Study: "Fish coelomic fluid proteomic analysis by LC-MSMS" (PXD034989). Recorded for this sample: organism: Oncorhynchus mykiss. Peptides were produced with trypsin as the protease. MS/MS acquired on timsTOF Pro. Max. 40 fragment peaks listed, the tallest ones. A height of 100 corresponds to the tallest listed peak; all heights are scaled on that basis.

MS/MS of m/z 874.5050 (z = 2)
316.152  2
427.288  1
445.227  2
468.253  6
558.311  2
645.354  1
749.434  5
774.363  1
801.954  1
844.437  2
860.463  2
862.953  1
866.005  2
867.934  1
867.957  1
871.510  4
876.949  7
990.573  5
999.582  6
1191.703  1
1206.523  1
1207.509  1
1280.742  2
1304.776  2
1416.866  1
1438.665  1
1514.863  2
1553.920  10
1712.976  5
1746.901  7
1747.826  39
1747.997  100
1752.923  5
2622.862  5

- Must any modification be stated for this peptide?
  None to report.

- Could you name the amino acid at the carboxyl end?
  Lysine, i.e. K.

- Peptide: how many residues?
  A total of 16 residues.

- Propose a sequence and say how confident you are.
  GHHILSLIQPIAPHSK (near certain, 99%)

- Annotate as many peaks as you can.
  m/z 445.227: b4
m/z 468.253: y4
m/z 558.311: b5
m/z 645.354: b6
m/z 749.434: y7
m/z 860.463: y8-NH3
m/z 866.005: prec-NH3^2
m/z 871.510: b8
m/z 990.573: y9
m/z 999.582: b9
m/z 1191.703: b11-H2O
m/z 1280.742: b12
m/z 1416.866: y13
m/z 1514.863: b14
m/z 1553.920: y14
m/z 1747.997: prec

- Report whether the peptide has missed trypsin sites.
  Missed sites: 0.